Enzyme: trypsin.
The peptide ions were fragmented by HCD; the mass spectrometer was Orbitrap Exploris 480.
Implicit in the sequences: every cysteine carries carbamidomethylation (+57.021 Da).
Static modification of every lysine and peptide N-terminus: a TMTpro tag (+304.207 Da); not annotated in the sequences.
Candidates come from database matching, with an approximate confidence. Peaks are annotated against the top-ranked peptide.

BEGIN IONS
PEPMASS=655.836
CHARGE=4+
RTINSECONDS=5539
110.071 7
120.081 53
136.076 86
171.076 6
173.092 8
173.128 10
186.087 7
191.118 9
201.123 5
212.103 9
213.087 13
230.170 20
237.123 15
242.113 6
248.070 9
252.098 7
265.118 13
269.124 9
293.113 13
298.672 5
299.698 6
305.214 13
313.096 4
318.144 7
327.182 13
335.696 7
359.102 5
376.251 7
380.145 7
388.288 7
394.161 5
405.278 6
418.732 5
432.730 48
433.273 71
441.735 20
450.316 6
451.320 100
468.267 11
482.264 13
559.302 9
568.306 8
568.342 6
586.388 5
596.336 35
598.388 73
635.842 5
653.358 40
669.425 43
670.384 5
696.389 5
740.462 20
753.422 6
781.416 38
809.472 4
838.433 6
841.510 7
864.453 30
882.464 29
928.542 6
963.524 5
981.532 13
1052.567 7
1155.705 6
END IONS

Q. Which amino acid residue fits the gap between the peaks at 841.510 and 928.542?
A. Between the peaks lies a gap of 87.032, matching serine (S), for which the residue mass is 87.032.

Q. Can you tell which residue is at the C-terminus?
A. Residue: lysine (K).

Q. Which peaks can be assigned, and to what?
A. y1 451.320 | y2 598.388 | y2 2+ 299.698 | y3 669.425 | y4 740.462 | y5 841.510 | y6 928.542 | b1 433.273 | b2 596.336 | b3 653.358 | b4 781.416 | b5 882.464 | b6 981.532 | b7 1052.567 | b5-H2O 864.453 | b6-H2O 963.524 | a1 405.278 | a2 568.342 | a4 753.422 | internal-AT 173.092 | internal-TV-CO 173.128 | internal-GQ 186.087 | internal-TV 201.123 | internal-TY-CO 237.123 | internal-SC 248.070 | internal-TY 265.118 | internal-YE 293.113 | internal-YES 380.145 | internal-TYE 394.161 | imm. F 120.081 | imm. Y 136.076 | whole tag 305.214

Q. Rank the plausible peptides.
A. QYGQTVATYESCSTAAFK, firm

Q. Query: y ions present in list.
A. y1, y2, y3, y4, y5 and y6.

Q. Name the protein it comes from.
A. Carnitine O-palmitoyltransferase 2, mitochondrial (CPT2, P23786), residues 478 to 495.

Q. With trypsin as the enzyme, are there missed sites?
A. No site was missed.